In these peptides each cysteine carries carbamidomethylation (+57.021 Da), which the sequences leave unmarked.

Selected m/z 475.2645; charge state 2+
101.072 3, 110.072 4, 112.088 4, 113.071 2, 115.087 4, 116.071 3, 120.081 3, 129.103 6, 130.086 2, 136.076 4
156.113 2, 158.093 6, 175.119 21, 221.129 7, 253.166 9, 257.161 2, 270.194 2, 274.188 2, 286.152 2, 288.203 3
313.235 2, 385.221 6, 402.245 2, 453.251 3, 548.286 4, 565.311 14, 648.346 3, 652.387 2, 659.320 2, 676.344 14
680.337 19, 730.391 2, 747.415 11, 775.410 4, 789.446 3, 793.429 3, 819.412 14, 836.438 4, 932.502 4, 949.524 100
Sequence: LRDYQVR
P(correct): 99%
Molecular formula: C41H68N14O12 | Intensity explained: 82% | Cleavages seen: 6 of 6 | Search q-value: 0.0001
Identified fragments:
101.072 3 <immonium Q>, 110.072 4 <unknown>, 112.088 4 <immonium R-NH3>, 113.071 2 <unknown>, 115.087 4 <unknown>, 116.071 3 <unknown>, 120.081 3 <unknown>, 129.103 6 <unknown>, 130.086 2 <unknown>, 136.076 4 <immonium Y>
156.113 2 <unknown>, 158.093 6 <y_1-NH3>, 175.119 21 <y_1>, 221.129 7 <unknown>, 253.166 9 <b_2-NH3>, 257.161 2 <y_2-NH3>, 270.194 2 <b_2>, 274.188 2 <y_2>, 286.152 2 <unknown>, 288.203 3 <unknown>
313.235 2 <unknown>, 385.221 6 <b_3>, 402.245 2 <y_3>, 453.251 3 <unknown>, 548.286 4 <b_4>, 565.311 14 <y_4>, 648.346 3 <a_5>, 652.387 2 <unknown>, 659.320 2 <b_5-NH3>, 676.344 14 <b_5>
680.337 19 <y_5>, 730.391 2 <unknown>, 747.415 11 <a_6>, 775.410 4 <b_6>, 789.446 3 <unknown>, 793.429 3 <unknown>, 819.412 14 <y_6-NH3>, 836.438 4 <y_6>, 932.502 4 <unknown>, 949.524 100 <p>

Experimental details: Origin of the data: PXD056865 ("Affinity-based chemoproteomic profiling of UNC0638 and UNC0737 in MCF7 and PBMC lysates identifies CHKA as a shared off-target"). Taxon: Homo sapiens. Affinity-based chemoproteomics was used to find protein targets of the G9a/GLP inhibitor UNC0638 and its inactive control UNC0737. A biotinylated UNC0638 analogue on streptavidin beads enriched binders from MCF7 or PBMC lysates pre-incubated with DMSO, UNC0638 or UNC0737 as competitors. Conditions of this sample: strain: MCF7; material: whole cell lysate; extract: affinity pull-down on immobilised UNC0965 (biotinylated UNC0638). enzyme=trypsin. For these measurements the instrument was Q Exactive. Fragments with a clear isotope pattern were recalculated as singly charged ions.